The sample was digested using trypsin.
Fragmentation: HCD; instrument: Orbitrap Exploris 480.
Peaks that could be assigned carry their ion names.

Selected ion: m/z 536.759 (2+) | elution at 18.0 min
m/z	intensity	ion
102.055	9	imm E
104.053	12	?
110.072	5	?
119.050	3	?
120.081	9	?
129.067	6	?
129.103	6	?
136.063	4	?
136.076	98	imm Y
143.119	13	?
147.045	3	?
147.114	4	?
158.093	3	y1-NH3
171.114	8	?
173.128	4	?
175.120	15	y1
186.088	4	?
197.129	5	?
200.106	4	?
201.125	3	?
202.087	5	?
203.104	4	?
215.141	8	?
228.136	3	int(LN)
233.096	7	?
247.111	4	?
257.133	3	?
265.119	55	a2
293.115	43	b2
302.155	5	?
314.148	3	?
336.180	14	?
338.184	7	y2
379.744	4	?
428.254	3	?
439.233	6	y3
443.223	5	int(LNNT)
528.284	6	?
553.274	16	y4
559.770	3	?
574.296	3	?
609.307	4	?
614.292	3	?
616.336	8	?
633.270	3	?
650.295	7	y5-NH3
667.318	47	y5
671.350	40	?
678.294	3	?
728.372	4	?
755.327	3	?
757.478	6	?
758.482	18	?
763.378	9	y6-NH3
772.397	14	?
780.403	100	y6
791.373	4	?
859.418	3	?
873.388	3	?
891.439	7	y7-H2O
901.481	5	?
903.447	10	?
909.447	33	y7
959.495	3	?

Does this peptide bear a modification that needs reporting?
No, nothing to report.

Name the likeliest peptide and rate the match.
YELNNTYR, almost certain, 99%

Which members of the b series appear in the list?
b2.

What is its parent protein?
CTP synthase (pyrG, A0A1M6KBS1, Desulfofundulus thermosubterraneus), residues 463 to 470.

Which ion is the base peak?
That's y6 at m/z 780.403, in other words the last 6 residues (LNNTYR), charge 1+.